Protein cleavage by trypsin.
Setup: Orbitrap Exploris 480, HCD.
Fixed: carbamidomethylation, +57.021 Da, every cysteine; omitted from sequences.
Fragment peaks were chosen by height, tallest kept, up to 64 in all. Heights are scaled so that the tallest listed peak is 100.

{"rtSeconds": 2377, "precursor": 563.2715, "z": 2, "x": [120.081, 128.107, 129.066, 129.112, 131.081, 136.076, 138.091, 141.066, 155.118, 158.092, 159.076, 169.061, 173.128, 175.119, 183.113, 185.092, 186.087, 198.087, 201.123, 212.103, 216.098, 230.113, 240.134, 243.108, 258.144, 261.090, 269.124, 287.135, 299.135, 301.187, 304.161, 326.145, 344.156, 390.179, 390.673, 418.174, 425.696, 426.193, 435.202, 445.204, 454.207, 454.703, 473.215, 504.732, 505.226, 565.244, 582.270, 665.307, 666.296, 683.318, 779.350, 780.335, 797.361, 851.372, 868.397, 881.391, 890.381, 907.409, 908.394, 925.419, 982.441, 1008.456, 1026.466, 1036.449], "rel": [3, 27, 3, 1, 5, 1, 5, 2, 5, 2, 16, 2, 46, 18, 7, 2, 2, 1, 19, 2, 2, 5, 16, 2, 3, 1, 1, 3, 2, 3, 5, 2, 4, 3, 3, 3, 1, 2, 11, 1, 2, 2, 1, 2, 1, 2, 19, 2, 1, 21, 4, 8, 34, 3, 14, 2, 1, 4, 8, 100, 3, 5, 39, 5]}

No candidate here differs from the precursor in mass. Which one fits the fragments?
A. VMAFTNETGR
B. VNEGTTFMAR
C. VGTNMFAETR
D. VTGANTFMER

Result: D, VTGANTFMER. Series b and y, matched ions: 2 for A, 2 for B, 4 for C and 11 for D.

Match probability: 99%
Annotated peaks:
- 175.119: y1
- 304.161: y2
- 435.202: y3
- 582.270: y4
- 683.318: y5
- 797.361: y6
- 868.397: y7
- 925.419: y8
- 1026.466: y9
- 201.123: b2
- 258.144: b3
- 158.092: y1-NH3
- 287.135: y2-NH3
- 418.174: y3-NH3
- 565.244: y4-NH3
- 665.307: y5-H2O
- 666.296: y5-NH3
- 779.350: y6-H2O
- 780.335: y6-NH3
- 390.179: y6-H2O++
- 390.673: y6-NH3++
- 851.372: y7-NH3
- 425.696: y7-H2O++
- 907.409: y8-H2O
- 908.394: y8-NH3
- 454.207: y8-H2O++
- 454.703: y8-NH3++
- 1008.456: y9-H2O
- 504.732: y9-H2O++
- 505.226: y9-NH3++
- 183.113: b2-H2O
- 240.134: b3-H2O
- 426.193: b5-NH3
- 173.128: a2
- 129.066: int(GA)
- 131.081: int(TG-CO)
- 141.066: int(TG-H2O)
- 159.076: int(TG)
- 186.087: int(AN)
- 198.087: int(NT-H2O)
- 212.103: int(TGA-H2O)
- 216.098: int(NT)
- 230.113: int(TGA)
- 243.108: int(GAN)
- 261.090: int(ME)
- 344.156: int(TGAN)
- 120.081: Imm-F
- 129.112: Imm-R